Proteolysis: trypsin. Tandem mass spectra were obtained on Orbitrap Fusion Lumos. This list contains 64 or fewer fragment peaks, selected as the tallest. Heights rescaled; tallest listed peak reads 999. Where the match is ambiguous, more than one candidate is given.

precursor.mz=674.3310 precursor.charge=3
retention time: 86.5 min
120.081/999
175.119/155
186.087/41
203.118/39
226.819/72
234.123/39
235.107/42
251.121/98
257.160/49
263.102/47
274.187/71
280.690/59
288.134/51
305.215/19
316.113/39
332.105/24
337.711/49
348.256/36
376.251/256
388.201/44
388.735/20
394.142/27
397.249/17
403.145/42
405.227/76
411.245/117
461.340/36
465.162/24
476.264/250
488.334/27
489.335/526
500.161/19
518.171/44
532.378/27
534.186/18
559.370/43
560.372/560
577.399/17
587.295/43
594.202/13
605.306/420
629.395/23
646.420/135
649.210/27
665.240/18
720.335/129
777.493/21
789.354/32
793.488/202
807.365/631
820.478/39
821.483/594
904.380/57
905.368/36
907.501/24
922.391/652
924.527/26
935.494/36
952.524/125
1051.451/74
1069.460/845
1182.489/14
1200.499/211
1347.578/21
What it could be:
1. [TMTpro]-ALANFMFDSDEAMVR	confident, 99%
Modifications: a TMTpro tag on the N-terminus
Elemental formula: C82[13C]7H138N20[15N]2O27S2
Calculated mass: 2019.9719 Da
Precursor error: -0.3 ppm
Matched intensity: 88%
Bonds covered: 14 of 14
Precursor neutral mass: 2019.971 Da
Residues whose order the peaks leave open: none
Matched peaks:
| m/z | ion |
|---|---|
| 120.081 | immonium F |
| 175.119 | y1 |
| 186.087 | int AN |
| 203.118 | y3^2 |
| 235.107 | int FD-28 |
| 257.160 | y2-17 |
| 263.102 | int FD |
| 274.187 | y2 |
| 305.215 | intact tag |
| 316.113 | int DEA |
| 348.256 | a1 |
| 376.251 | b1 |
| 388.201 | y3-17 |
| 394.142 | int MFD |
| 403.145 | int SDEA |
| 405.227 | y3 |
| 461.340 | a2 |
| 465.162 | int FDSD |
| 476.264 | y4 |
| 489.335 | b2 |
| 532.378 | a3 |
| 560.372 | b3 |
| 587.295 | y5-18 |
| 605.306 | y5 |
| 720.335 | y6 |
| 789.354 | y7-18 |
| 793.488 | a5 |
| 807.365 | y7 |
| 821.483 | b5 |
| 904.380 | y8-18 |
| 905.368 | y8-17 |
| 922.391 | y8 |
| 924.527 | a6 |
| 935.494 | b6-17 |
| 952.524 | b6 |
| 1051.451 | y9-18 |
| 1069.460 | y9 |
| 1182.489 | y10-18 |
| 1200.499 | y10 |
| 1347.578 | y11 |